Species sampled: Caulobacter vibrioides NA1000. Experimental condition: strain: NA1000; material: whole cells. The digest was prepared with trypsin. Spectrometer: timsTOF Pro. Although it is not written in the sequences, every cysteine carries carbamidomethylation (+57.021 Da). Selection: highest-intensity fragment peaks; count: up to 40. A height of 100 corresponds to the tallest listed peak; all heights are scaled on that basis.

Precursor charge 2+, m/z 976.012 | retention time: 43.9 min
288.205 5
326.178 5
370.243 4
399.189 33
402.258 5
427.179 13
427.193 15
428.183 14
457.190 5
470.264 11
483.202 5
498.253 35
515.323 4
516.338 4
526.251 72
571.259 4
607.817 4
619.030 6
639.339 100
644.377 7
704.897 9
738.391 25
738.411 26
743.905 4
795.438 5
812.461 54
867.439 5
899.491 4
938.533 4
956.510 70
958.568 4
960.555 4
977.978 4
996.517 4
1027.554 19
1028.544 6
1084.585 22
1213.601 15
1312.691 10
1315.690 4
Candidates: {"(pyro)-QSDLVIVEGAGSPAEINLR": "99%"}
Formula: C84H139N23O30
Calculated mass: 1950.0058 Da
Bonds covered: 12 of 18
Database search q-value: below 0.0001
Taxon: Caulobacter vibrioides
Order not shown by the fragments: Q1-L4, P13-A14, I16-N17, L18-R19
Ions assigned: 288.205 (y_2); 399.189 (a_4); 427.179 (b_4); 470.264 (internal-EINL); 498.253 (a_5); 515.323 (y_4); 526.251 (b_5); 639.339 (b_6); 644.377 (y_5); 738.411 (b_7); 795.438 (y_7-NH3); 812.461 (y_7); 867.439 (b_8); 899.491 (y_8); 956.510 (y_9); 1027.554 (y_10); 1084.585 (y_11); 1213.601 (y_12); 1312.691 (y_13)